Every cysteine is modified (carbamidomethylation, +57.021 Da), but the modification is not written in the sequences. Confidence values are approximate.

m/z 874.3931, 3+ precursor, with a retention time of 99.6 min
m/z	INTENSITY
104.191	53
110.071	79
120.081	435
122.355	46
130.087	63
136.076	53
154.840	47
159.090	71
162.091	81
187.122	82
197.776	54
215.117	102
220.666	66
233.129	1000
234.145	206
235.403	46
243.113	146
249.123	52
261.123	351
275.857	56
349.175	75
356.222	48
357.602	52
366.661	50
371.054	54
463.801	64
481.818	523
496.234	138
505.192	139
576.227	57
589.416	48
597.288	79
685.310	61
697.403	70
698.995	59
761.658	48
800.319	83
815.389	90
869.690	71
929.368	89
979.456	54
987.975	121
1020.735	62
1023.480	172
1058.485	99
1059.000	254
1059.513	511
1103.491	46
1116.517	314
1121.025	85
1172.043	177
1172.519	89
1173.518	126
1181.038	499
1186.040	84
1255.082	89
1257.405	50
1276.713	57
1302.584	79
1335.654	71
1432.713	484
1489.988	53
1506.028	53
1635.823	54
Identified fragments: 234.145 y2 +SK, 349.175 y3 +D, 496.234 y4 +F, 597.288 y5 +T, 815.389 y7 +FA, 1059.513 y9 +PF, 1335.654 y11 +YI, 1432.713 y12 +P, 987.975 y16^2+, 1023.480 y17^2+ +A, 1059.000 y18^2+ +A, 1116.517 y19^2+ +D, 1181.038 y20^2+ +E, 261.123 b2 +[Acetyl]-AF, 505.192 b4 +ED, 576.227 b5 +A, 130.087 y1-17, 979.456 y16-17^2+, 1172.043 y20-18^2+, 1172.519 y20-17^2+, 243.113 b2-18, 233.129 a2, 249.123 internal TF, 110.071 imm. H, 120.081 imm. F, 136.076 imm. Y
Best candidate: [Acetyl]-AFEDAAEEFHPYIPFFATFDSK
Match probability: 99%
Modified residues: acetylation on the N-terminus | Formula: C126H165N25O37 | Calculated monoisotopic mass: 2620.1798 Da | Precursor error: -8.5 ppm | Share of listed intensity explained: 66% | Bond coverage: 13 of 21 | Taxon: Homo sapiens | Neutral mass: 2620.157 Da

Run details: Biological source: Homo sapiens. Enzyme: trypsin. The peptide ions were fragmented by HCD.